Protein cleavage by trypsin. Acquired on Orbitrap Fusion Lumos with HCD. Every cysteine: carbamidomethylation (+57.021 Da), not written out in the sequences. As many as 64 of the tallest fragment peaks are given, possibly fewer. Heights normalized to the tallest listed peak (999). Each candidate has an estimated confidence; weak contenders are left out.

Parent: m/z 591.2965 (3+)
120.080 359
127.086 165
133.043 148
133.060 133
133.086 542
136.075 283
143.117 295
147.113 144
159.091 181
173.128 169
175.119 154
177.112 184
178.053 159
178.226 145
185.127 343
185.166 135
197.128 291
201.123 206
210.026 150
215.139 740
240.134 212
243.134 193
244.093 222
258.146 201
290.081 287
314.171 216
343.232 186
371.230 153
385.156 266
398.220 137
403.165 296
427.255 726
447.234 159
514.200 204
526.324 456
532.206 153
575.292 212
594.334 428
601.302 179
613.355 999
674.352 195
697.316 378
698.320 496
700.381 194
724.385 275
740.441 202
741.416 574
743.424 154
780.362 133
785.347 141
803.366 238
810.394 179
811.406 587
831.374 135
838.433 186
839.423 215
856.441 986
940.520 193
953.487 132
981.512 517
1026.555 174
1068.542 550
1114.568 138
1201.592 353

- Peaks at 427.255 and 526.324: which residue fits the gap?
  The spacing of 99.069 matches valine (V), whose residue mass is 99.068.

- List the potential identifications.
  #1 EICELTGIDQSVLER[+10.0083] (confidence 0.99)

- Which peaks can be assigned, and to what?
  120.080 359 none
127.086 165 none
133.043 148 imm. C(cam)
133.060 133 none
133.086 542 none
136.075 283 none
143.117 295 none
147.113 144 none
159.091 181 none
173.128 169 none
175.119 154 none
177.112 184 none
178.053 159 none
178.226 145 none
185.127 343 y1
185.166 135 none
197.128 291 none
201.123 206 none
210.026 150 none
215.139 740 a2
240.134 212 none
243.134 193 b2
244.093 222 internal DQ
258.146 201 none
290.081 287 internal CE
314.171 216 y2
343.232 186 none
371.230 153 none
385.156 266 b3-H2O
398.220 137 none
403.165 296 b3
427.255 726 y3
447.234 159 none
514.200 204 b4-H2O
526.324 456 y4
532.206 153 b4
575.292 212 none
594.334 428 none
601.302 179 none
613.355 999 y5
674.352 195 none
697.316 378 none
698.320 496 none
700.381 194 none
724.385 275 y6-NH3
740.441 202 none
741.416 574 y6
743.424 154 none
780.362 133 none
785.347 141 b7-H2O
803.366 238 b7
810.394 179 none
811.406 587 none
831.374 135 none
838.433 186 y7-H2O
839.423 215 y7-NH3
856.441 986 y7
940.520 193 none
953.487 132 none
981.512 517 none
1026.555 174 y9
1068.542 550 none
1114.568 138 none
1201.592 353 none